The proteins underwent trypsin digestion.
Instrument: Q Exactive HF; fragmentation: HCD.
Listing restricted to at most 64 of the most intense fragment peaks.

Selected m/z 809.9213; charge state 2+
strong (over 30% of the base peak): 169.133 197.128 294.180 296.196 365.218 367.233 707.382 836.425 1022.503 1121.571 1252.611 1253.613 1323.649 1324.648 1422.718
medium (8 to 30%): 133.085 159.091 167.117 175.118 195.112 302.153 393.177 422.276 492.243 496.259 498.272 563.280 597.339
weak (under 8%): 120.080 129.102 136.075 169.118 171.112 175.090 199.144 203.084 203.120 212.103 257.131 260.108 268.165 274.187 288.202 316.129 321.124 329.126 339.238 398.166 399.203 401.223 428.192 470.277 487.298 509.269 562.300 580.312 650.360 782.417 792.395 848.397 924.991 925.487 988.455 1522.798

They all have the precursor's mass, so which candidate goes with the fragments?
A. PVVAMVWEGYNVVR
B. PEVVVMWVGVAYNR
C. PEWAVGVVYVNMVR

The peptide is PVVAMVWEGYNVVR (A). Matched ions (b and y): 16 for A, 1 for B and 2 for C.

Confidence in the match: near certain
Fragment ions: 136.075 -> imm(Y), 159.091 -> imm(W), 169.133 -> a2+, 171.112 -> int(VA), 175.090 -> int(AM-CO), 175.118 -> y1+, 197.128 -> b2+, 199.144 -> int(VV), 203.084 -> int(AM), 274.187 -> y2+, 296.196 -> b3+, 302.153 -> int(VAM), 316.129 -> int(WE), 339.238 -> a4+, 367.233 -> b4+, 401.223 -> int(VVAM), 470.277 -> a5+, 487.298 -> y4+, 498.272 -> b5+, 597.339 -> b6+, 650.360 -> y5+, 707.382 -> y6+, 836.425 -> y7+, 1022.503 -> y8+, 1121.571 -> y9+, 1252.611 -> y10+, 1253.613 -> y10+ iso1, 1323.649 -> y11+, 1324.648 -> y11+ iso1, 1422.718 -> y12+